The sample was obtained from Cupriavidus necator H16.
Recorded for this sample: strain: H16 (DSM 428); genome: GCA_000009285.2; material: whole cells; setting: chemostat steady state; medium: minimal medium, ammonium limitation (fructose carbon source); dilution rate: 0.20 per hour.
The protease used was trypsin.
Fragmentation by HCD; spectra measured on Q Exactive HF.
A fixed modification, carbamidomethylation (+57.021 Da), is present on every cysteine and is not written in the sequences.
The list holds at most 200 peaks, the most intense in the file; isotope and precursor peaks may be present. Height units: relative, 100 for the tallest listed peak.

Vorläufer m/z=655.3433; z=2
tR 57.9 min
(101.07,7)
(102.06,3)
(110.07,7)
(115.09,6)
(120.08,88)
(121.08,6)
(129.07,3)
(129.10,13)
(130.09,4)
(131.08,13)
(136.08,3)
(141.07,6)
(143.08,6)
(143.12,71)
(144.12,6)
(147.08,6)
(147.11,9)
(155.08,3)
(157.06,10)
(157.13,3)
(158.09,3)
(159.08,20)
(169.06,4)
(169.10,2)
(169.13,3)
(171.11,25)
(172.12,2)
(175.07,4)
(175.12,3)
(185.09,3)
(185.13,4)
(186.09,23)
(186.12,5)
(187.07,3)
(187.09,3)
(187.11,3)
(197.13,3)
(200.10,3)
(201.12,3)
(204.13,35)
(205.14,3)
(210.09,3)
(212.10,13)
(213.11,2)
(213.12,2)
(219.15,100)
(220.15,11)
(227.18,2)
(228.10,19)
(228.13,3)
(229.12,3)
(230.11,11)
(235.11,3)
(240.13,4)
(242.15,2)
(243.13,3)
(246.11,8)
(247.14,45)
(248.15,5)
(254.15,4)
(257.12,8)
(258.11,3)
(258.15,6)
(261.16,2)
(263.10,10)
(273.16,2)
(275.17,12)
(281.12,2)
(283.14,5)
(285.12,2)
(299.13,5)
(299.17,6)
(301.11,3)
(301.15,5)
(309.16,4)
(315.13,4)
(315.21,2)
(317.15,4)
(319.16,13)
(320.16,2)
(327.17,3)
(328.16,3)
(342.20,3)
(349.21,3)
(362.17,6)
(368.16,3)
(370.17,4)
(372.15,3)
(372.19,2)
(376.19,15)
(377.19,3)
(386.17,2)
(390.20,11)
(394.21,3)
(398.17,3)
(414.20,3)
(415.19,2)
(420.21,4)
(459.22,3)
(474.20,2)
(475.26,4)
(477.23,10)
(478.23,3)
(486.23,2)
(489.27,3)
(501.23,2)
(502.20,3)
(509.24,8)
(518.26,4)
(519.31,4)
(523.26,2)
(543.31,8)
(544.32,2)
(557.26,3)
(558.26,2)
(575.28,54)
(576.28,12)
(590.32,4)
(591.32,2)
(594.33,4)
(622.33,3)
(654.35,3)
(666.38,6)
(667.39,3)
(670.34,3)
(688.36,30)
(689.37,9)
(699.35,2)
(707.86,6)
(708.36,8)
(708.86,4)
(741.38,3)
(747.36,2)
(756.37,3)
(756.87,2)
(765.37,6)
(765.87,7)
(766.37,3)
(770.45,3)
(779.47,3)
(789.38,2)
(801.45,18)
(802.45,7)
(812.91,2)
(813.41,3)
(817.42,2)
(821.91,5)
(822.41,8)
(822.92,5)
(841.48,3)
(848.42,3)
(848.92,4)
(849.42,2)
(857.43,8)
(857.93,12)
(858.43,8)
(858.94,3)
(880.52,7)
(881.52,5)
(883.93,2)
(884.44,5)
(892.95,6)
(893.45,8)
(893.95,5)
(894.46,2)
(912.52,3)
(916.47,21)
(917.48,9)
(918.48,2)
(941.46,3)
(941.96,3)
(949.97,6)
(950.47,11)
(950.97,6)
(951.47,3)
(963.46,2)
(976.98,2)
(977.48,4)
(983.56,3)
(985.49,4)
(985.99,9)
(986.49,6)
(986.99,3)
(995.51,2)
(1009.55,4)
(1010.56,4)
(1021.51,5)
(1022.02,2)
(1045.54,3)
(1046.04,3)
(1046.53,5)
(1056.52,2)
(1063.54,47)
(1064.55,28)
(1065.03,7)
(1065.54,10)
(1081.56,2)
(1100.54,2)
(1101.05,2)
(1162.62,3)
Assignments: 147.11 y1 +K, 204.13 y2 +G, 275.17 y3 +A, 390.20 y4 +D, 518.26 y5 +Q, 575.28 y6 +G, 688.36 y7 +L, 801.45 y8 +L, 916.47 y9 +D, 1063.54 y10 +F, 247.14 b2 +FV, 394.21 b3 +F, 509.24 b4 +D, 622.33 b5 +L, 129.10 y1-H2O, 130.09 y1-NH3, 186.12 y2-H2O, 187.11 y2-NH3, 258.15 y3-NH3, 372.19 y4-H2O, 501.23 y5-NH3, 558.26 y6-NH3, 1045.54 y10-H2O, 219.15 a2, 594.33 a5, 129.07 int(AG), 143.12 int(LG-CO), 158.09 int(GQ-CO), 159.08 int(DA-CO), 171.11 int(LG), 186.09 int(GQ), 187.07 int(DA), 201.12 int(DL-CO), 227.18 int(LL), 229.12 int(DL), 235.11 int(FD-CO), 263.10 int(FD), 299.17 int(LGQ), 301.11 int(GQD), 315.13 int(QDA), 342.20 int(DLL), 362.17 int(VFD), 372.15 int(GQDA), 376.19 int(FDL), 414.20 int(LGQD), 475.26 int(VFDL), 489.27 int(FDLL), 101.07 immonium Q, 120.08 immonium F, 121.08 immonium F isotope, 144.12 int(LG-CO) isotope, 172.12 int(LG) isotope, 187.09 int(GQ) isotope, 205.14 y2 isotope, 220.15 a2 isotope, 248.15 b2 isotope, 377.19 int(FDL) isotope, 576.28 y6 isotope, 689.37 y7 isotope, 802.45 y8 isotope, 917.48 y9 isotope, 918.48 y9 2nd isotope, 1064.55 y10 isotope, 1065.54 y10 2nd isotope
First choice: FVFDLLGQDAGK
How sure: 99%
Cleavages seen: 10 of 11; Protein: Threonine synthase (thrC, Q0K9F9); Position in protein: 335-346; Observed mass: 1308.672 Da; Order not fixed by the main ion series: F1-V2